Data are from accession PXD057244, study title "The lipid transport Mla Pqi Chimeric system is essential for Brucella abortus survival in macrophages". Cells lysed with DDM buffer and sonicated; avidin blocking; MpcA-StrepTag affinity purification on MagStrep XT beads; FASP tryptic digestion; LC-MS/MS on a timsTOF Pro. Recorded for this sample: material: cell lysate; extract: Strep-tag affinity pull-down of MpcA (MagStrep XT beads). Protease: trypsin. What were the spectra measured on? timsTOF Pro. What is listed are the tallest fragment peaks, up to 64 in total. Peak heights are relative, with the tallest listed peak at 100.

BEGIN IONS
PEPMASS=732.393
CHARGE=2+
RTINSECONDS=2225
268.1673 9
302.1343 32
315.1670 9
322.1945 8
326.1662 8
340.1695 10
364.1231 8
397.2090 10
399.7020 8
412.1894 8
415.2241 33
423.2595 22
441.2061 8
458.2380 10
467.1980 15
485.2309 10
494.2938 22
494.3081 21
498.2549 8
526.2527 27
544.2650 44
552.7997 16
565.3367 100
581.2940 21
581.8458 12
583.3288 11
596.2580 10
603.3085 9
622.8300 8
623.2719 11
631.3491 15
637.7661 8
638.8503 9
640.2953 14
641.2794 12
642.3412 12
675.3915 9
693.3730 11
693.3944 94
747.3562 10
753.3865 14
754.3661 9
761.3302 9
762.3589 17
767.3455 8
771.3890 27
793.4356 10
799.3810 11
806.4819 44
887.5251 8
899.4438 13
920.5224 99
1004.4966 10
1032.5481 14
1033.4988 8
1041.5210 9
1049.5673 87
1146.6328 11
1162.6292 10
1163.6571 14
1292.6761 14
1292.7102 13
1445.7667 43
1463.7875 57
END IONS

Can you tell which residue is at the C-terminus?
K (lysine).

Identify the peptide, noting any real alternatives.
TAELENLQAAYLK [99%]

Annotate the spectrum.
302.1343 -> b(3), 397.2090 -> b(4)-H2O, 415.2241 -> b(4), 423.2595 -> y(3), 494.2938 -> y(4), 526.2527 -> b(5)-H2O, 544.2650 -> b(5), 565.3367 -> y(5), 640.2953 -> b(6)-H2O, 641.2794 -> b(6)-NH3, 693.3944 -> y(6), 753.3865 -> b(7)-H2O, 754.3661 -> b(7)-NH3, 771.3890 -> b(7), 806.4819 -> y(7), 899.4438 -> b(8), 920.5224 -> y(8), 1032.5481 -> y(9)-NH3, 1041.5210 -> b(10), 1049.5673 -> y(9), 1162.6292 -> y(10)